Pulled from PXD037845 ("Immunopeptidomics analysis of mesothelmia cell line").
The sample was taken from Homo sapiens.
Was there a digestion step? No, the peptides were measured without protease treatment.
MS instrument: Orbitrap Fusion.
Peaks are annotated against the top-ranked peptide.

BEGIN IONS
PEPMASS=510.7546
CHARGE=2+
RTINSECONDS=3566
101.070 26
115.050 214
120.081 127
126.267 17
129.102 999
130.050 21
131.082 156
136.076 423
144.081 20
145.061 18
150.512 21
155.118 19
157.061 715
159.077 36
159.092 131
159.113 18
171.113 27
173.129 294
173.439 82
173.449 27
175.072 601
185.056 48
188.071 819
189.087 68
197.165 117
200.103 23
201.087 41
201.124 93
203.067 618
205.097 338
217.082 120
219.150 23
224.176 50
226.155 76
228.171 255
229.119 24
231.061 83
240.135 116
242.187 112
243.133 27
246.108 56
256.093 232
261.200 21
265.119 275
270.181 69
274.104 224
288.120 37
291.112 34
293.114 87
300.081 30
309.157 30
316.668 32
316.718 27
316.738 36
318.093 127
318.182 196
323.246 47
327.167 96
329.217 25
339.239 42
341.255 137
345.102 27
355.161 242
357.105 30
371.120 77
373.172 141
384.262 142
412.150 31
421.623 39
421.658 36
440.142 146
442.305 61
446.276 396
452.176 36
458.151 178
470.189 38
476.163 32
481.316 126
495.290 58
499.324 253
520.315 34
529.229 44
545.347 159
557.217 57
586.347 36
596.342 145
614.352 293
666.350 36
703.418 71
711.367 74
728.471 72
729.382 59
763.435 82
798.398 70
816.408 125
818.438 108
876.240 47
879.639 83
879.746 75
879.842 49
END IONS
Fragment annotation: W immonium (159.092) | a2 (175.072) | b2-H2O (185.056) | b2 (203.067) | y1 (205.097) | internal DGT-H2O (256.093) | internal DGT (274.104) | b3-H2O (300.081) | b3 (318.093) | y2 (318.182) | internal TVK (329.217) | internal VKL (341.255) | b4-H2O (357.105) | internal DGTV (373.172) | internal TVKL (442.305) | y3 (446.276) | b5-H2O (458.151) | b5 (476.163) | y4 (545.347) | b6-H2O (557.217) | y6 (703.418) | b8-H2O (798.398) | b8 (816.408) | y7 (818.438)
Peptide candidates:
1) SDDGTVKLW	weak
2) SDDGTVKIW	weak
Leucine and isoleucine cannot be told apart here.